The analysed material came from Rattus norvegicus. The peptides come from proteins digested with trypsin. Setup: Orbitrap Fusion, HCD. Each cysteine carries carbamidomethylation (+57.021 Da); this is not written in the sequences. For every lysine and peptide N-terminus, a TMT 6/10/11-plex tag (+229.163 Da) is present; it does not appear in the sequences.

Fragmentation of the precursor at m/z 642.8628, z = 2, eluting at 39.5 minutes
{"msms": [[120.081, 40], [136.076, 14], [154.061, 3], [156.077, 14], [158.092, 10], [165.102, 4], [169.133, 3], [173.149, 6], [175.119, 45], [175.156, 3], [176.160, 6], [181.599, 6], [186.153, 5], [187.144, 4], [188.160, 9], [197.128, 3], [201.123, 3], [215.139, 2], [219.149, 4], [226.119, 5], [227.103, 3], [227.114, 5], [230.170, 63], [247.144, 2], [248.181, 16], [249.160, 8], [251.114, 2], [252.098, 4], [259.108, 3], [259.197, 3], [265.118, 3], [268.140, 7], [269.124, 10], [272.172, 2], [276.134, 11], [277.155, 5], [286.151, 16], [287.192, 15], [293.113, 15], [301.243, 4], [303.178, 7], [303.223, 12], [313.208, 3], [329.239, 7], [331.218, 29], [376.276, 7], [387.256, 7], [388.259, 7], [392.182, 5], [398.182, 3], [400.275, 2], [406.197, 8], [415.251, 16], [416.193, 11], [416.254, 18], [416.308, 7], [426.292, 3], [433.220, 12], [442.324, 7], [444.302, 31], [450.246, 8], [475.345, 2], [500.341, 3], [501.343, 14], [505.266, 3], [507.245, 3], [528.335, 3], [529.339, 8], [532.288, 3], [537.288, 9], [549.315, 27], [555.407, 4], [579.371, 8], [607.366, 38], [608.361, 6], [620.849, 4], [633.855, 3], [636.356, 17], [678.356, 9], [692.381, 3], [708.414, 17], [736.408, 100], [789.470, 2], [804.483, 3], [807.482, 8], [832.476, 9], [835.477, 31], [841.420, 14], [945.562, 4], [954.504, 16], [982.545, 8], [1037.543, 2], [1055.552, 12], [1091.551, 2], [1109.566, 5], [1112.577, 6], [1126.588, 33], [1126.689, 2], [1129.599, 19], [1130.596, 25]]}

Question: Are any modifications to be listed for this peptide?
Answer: None to report.

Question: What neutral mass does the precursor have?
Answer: First m/z − 1.00728, then × 2: 1283.711 Da.

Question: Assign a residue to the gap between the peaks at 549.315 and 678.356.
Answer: The spacing comes out at 129.041. That corresponds to glutamate (E), residue mass 129.043.

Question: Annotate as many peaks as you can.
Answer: 120.08 is imm F, 136.08 is imm Y, 158.09 is y1-NH3, 175.12 is y1, 219.15 is internal VF-CO, 230.17 is intact tag, 247.14 is internal VF, 249.16 is internal LY-CO, 265.12 is internal YE-CO, 276.13 is internal FQ, 277.16 is internal LY, 286.15 is y2-NH3, 293.11 is internal YE, 303.18 is y2, 303.22 is a1, 331.22 is b1, 392.18 is internal YEV, 406.20 is internal LYE, 416.31 is a2, 426.29 is b2-H2O, 433.22 is y3-NH3, 444.30 is b2, 450.25 is y3, 505.27 is internal LYEV, 532.29 is y4-NH3, 549.32 is y4, 579.37 is a3, 607.37 is b3, 633.86 is parent-H2O^2+, 678.36 is y5, 708.41 is a4, 736.41 is b4, 807.48 is a5, 835.48 is b5, 841.42 is y6, 954.50 is y7, 982.55 is b6

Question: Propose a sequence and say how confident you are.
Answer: {"TLYEVFQR": "99%"}

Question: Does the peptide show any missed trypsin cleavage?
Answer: No site was missed.

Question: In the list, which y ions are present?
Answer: y1, y2, y3, y4, y5, y6 and y7.

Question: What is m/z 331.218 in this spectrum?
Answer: m/z: 331.218 | Ion: b1 | Description: the first residue (T), charge 1+